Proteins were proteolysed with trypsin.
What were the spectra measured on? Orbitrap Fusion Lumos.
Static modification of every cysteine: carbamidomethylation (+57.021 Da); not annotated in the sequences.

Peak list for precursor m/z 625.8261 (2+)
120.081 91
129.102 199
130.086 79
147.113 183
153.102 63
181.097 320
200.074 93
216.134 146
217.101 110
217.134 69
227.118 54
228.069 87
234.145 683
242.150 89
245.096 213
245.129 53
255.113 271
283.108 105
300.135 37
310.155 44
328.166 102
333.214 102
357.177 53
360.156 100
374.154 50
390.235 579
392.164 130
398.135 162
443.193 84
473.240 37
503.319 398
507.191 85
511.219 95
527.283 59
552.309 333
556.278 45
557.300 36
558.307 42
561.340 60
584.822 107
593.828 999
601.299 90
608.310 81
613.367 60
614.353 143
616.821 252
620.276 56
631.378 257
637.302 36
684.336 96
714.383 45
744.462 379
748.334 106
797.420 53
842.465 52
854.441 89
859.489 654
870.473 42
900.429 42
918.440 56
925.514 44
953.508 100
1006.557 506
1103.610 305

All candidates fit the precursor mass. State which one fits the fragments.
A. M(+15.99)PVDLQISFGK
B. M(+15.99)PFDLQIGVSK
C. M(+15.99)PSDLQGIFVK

The answer is B. Count of matched b and y ions: 5 for A, 17 for B and 5 for C.

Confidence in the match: 99%
Identified fragments: 120.081 immonium F | 129.102 y1-H2O | 130.086 y1-NH3 | 147.113 y1 | 181.097 b2-CH4SO | 216.134 y2-H2O | 217.101 a2 | 217.134 int PF-CO | 234.145 y2 | 242.150 int LQ | 245.096 b2 | 245.129 int PF | 328.166 b3-CH4SO | 333.214 y3 | 357.177 int DLQ | 360.156 int PFD | 374.154 b3-H2O | 390.235 y4 | 392.164 b3 | 443.193 b4-CH4SO | 473.240 int PFDL | 503.319 y5 | 507.191 b4 | 552.309 y10++ | 556.278 b5-CH4SO | 593.828 p-CH4SO++ | 601.299 int PFDLQ | 613.367 y6-H2O | 614.353 y6-NH3 | 616.821 p-H2O++ | 620.276 b5 | 631.378 y6 | 684.336 b6-CH4SO | 714.383 int PFDLQI | 744.462 y7 | 748.334 b6 | 797.420 b7-CH4SO | 842.465 y8-NH3 | 854.441 b8-CH4SO | 859.489 y8 | 900.429 b8-H2O | 918.440 b8 | 953.508 b9-CH4SO | 1006.557 y9 | 1103.610 y10